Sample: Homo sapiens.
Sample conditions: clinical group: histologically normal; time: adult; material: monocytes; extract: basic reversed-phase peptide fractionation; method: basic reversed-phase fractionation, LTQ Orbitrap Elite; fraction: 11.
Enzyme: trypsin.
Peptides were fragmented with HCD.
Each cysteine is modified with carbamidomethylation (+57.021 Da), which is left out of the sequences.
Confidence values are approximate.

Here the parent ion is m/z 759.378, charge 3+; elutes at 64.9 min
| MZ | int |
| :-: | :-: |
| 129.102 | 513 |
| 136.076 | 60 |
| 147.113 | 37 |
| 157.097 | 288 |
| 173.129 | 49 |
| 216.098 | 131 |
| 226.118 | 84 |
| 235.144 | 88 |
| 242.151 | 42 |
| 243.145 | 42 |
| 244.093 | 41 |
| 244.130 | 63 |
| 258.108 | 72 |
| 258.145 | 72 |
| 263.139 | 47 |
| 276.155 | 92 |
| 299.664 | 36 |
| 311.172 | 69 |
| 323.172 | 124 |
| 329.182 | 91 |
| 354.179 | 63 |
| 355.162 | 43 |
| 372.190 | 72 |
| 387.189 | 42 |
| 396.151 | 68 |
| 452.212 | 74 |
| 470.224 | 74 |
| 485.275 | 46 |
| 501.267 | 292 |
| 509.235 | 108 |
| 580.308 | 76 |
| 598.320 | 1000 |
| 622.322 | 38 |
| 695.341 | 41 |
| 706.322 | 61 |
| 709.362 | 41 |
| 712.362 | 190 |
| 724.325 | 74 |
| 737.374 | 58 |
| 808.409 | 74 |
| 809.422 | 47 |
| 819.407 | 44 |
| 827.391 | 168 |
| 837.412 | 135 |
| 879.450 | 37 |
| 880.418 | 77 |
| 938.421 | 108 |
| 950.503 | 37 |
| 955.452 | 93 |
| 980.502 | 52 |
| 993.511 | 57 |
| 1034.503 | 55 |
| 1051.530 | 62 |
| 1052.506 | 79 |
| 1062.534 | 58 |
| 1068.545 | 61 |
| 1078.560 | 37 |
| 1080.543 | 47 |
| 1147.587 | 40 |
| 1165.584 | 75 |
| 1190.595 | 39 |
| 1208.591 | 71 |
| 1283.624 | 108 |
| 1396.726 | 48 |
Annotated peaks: a1 (129.102), y1 (147.113), b1 (157.097), internal SQ (216.098), b2-H2O (226.118), internal QL (242.151), internal QD (244.093), b2 (244.130), internal QE (258.108), y2-H2O (258.145), y2 (276.155), y5^2+ (299.664), internal SQL-H2O (311.172), internal PPQ (323.172), internal SQL (329.182), b3-H2O (354.179), b3-NH3 (355.162), b3 (372.190), y3-NH3 (387.189), internal EEH (396.151), internal PPQE (452.212), b4 (485.275), y4 (501.267), internal LEEH (509.235), y5-H2O (580.308), y5 (598.320), y6-NH3 (695.341), y6 (712.362), y7 (827.391), b7 (880.418), y8-NH3 (938.421), y8 (955.452), b8 (993.511), b9-H2O (1062.534), y9 (1068.545), b9 (1080.543), b10-H2O (1190.595), b10 (1208.591), y11 (1283.624), y12 (1396.726)
Hits: {"[Carbamyl]-LSQLEEHLSQLQDNPPQEK": "99%"}
PTMs: carbamylation on the N-terminus | Molecular formula: C96H154N28O36 | Calculated monoisotopic mass: 2275.1081 Da | Backbone bonds with an ion: 15 of 18 | Taxon: Homo sapiens | Observed mass: 2275.112 Da | Order taken from the database: E5-H7, P16-Q17
Likely interfering peptide: YVALDFEQEMATAASSSSLEK/3 at m/z 759.69, with b2 (263.139), b6 (709.362), y7 (737.374), y8 (808.409), y11 (1051.530)